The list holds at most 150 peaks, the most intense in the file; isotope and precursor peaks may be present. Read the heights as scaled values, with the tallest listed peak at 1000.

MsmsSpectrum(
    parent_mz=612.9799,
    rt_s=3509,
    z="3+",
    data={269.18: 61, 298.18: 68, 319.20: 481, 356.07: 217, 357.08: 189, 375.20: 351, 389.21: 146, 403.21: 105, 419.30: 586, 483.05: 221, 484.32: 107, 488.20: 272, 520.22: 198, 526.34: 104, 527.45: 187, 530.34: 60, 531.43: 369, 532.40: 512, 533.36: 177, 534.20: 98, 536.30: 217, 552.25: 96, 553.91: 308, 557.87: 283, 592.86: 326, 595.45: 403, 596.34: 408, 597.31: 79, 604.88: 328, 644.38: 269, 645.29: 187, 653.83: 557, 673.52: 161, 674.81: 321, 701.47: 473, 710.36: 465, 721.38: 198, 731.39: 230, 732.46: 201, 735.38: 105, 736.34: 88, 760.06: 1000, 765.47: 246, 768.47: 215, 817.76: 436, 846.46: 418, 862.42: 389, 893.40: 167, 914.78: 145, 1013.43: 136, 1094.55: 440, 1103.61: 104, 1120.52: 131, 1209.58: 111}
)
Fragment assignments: b14^2 (760.06), b12^2 (653.83), y3 (319.20), b13-H2O^2 (701.47), b13^2 (710.36), b15^2 (817.76), y8 (846.46), b8 (862.42), y5 (531.43), b10^2 (553.91), y9^2 (488.20), y6 (644.38), y7 (731.39), b4 (536.30), b3-H2O (389.21), b7^2 (403.21), y11 (1103.61), y11^2 (552.25)
Proposed peptide: YDKEVVAGEDSLIVN[Deamidated]GK, 0.98
Precursor mass error: +1.4 ppm
Explained intensity: 45%
Cleavages seen: 11 of 16
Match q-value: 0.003
Protein: Glyceraldehyde-3-phosphate dehydrogenase 2 (gapB, O34425)
Protein positions: 54-70
Organism: Bacillus subtilis
Stretches of unproven order: Y1-E4, G16-K17

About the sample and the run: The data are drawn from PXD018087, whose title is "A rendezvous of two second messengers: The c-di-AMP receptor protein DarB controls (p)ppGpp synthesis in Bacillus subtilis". The material is from Bacillus subtilis subsp. subtilis str. 168. Digest: trypsin. Fragmented using CID. Fragment m/z values are accurate only to about 0.5.